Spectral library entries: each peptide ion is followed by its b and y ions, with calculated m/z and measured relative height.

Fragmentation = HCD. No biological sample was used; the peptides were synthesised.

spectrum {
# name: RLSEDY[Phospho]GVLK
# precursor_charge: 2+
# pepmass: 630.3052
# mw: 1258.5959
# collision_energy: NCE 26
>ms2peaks
{1000.41, 100%}[b8] {1113.50, 94%}[b9] {601.29, 71%}[b5] {147.11, 64%}[y1] {260.20, 58%}[y2] {659.32, 58%}[y5]
{901.35, 31%}[b7] {270.19, 28%}[b2] {990.42, 23%}[y8] {451.18, 8%}[b7(2+)] {486.27, 8%}[b4] {774.34, 6%}[y6]
{357.22, 5%}[b3] {500.71, 5%}[b8(2+)] {844.32, 5%}[b6] {359.27, 4%}[y3] {1103.50, 4%}[y9] {416.29, 3%}[y4]
{903.39, 1%}[y7]
}

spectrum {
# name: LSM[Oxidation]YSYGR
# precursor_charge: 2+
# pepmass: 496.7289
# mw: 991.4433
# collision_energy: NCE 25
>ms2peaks
{645.30, 100%}[y5] {396.67, 97%}[y6(2+)] {440.19, 85%}[y7(2+)] {482.24, 81%}[y4] {201.12, 56%}[b2] {792.33, 48%}[y6]
{879.37, 48%}[y7] {395.20, 27%}[y3] {348.16, 19%}[b3] {232.14, 17%}[y2] {175.12, 7%}[y1] {511.22, 4%}[b4]
{598.25, 2%}[b5]
}

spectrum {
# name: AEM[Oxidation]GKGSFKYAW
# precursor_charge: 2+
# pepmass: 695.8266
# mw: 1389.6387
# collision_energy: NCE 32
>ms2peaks
{205.10, 100%}[y1] {276.13, 78%}[y2] {201.09, 58%}[b2] {593.78, 50%}[b11(2+)] {558.26, 41%}[b10(2+)] {595.79, 34%}[y10(2+)]
{858.41, 27%}[y7] {824.36, 25%}[b8] {952.46, 24%}[b9] {348.12, 23%}[b3] {1043.53, 20%}[y9] {567.29, 19%}[y4]
{476.73, 12%}[b9(2+)] {677.29, 12%}[b7] {1115.52, 10%}[b10] {533.24, 8%}[b5] {590.26, 8%}[b6] {714.36, 8%}[y5]
{405.14, 7%}[b4] {439.20, 7%}[y3] {660.31, 7%}[y11(2+)] {1186.56, 7%}[b11] {522.27, 5%}[y9(2+)] {801.39, 4%}[y6]
{1190.57, 4%}[y10]
}

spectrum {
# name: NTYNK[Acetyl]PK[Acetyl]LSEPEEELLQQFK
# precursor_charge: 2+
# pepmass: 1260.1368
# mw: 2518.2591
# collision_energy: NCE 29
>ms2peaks
{663.31, 100%}[b5] {1260.65, 99%}[y10] {1856.96, 48%}[y15] {1476.72, 46%}[y12] {928.99, 36%}[y15(2+)] {493.20, 30%}[b4]
{550.30, 26%}[y4] {216.10, 21%}[b2] {379.16, 19%}[b3] {1014.04, 19%}[y16(2+)] {1589.81, 17%}[y13] {422.24, 16%}[y3]
{1389.69, 15%}[y11] {1043.55, 13%}[b8] {294.18, 11%}[y2] {776.47, 11%}[y6] {905.51, 9%}[y7] {930.47, 8%}[b7]
{1034.55, 8%}[y8] {1759.91, 5%}[y14] {760.36, 3%}[b6] {1259.63, 3%}[b10] {147.11, 2%}[y1] {1130.58, 2%}[b9]
}

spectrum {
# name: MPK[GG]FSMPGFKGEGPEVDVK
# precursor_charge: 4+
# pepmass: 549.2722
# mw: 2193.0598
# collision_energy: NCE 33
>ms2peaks
{679.85, 100%}[y13(2+)] {246.18, 59%}[y2] {705.34, 35%}[b5] {929.46, 34%}[y9] {147.11, 25%}[y1] {453.57, 24%}[y13(3+)]
{631.32, 23%}[y12(2+)] {836.38, 18%}[b6] {743.39, 16%}[y7] {460.28, 11%}[y4] {361.21, 10%}[y3] {529.28, 10%}[y10(2+)]
{618.31, 9%}[b4] {1057.55, 9%}[y10] {471.24, 8%}[b3] {686.37, 7%}[y6] {688.35, 7%}[y18(3+)] {589.32, 5%}[y5]
{602.81, 5%}[y11(2+)] {745.37, 5%}[y14(2+)] {436.72, 4%}[y8(2+)] {872.44, 4%}[y8] {343.69, 3%}[y6(2+)] {353.17, 3%}[b5(2+)]
{569.26, 3%}[b9(2+)] {633.31, 2%}[b10(2+)] {1261.64, 2%}[y12]
}

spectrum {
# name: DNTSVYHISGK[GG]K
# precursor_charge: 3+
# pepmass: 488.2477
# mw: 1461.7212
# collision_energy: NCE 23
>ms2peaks
{617.33, 100%}[y10(2+)] {566.81, 72%}[y9(2+)] {523.29, 32%}[y8(2+)] {230.08, 28%}[b2] {473.76, 25%}[y7(2+)] {533.30, 13%}[y4]
{392.23, 7%}[y6(2+)] {646.39, 7%}[y5] {331.12, 6%}[b3] {446.27, 3%}[y3] {674.35, 2%}[y11(2+)] {783.45, 2%}[y6]
{323.70, 1%}[y5(2+)] {946.51, 1%}[y7]
}